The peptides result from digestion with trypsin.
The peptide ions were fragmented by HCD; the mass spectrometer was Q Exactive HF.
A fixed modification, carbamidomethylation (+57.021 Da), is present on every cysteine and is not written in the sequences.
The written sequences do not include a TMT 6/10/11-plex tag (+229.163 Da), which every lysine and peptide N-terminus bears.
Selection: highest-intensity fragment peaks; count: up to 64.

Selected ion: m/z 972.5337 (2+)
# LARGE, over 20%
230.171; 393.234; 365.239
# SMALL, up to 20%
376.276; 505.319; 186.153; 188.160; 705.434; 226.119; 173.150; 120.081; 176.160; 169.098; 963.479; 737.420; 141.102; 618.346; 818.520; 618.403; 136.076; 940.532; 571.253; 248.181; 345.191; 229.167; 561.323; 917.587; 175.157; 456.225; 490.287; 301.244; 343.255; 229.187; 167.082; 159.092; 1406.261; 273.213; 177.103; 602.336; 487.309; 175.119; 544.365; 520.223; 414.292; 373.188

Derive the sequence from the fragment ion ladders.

The precursor at m/z 972.5337 with charge 2+ has a neutral mass of 1943.053 Da.

y ions in order from the C-terminus, measured from water plus a proton (19.018):
y1 376.276: +357.258 = K(+229.16)
y2 505.319: +129.043 = E
y3 618.403: +113.084 = L/I
y4 705.434: +87.031 = S
y5 818.520: +113.086 = L/I
y6 917.587: +99.067 = V
The last y ion falls 1026.47 short of MH+, which corresponds to residues left unassigned

b ions: N-terminus first, starting mass one proton (1.007):
b1 393.234: +392.227 = Y with the terminal +229.16
b2 490.287: +97.053 = P
b3 561.323: +71.036 = A
b4 618.346: +57.023 = G

Across the two ladders, b 618.346 to the complement of y 917.587: 409.13 = residues left unassigned

So far the sequence reads YPAG[gap 409.13]VLSLEK, with masses in place of the unread parts. Any L could be I.

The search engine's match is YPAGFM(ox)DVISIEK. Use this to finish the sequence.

- FM(ox)D: calculated 409.131, observed 409.13
The peptide's calculated mass is 1943.048 Da.

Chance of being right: 99%
Peak identities: {"376.276": "y1", "505.319": "y2", "618.403": "y3", "705.434": "y4", "818.520": "y5", "917.587": "y6", "393.234": "b1", "490.287": "b2", "561.323": "b3", "618.346": "b4", "487.309": "y2-H2O", "963.479": "b7-CH4SO", "365.239": "a1", "940.532": "precursor-CH4SO++", "226.119": "internal PAG", "373.188": "internal PAGF", "520.223": "internal PAGFM(ox)", "120.081": "imm F", "136.076": "imm Y", "230.171": "whole tag"}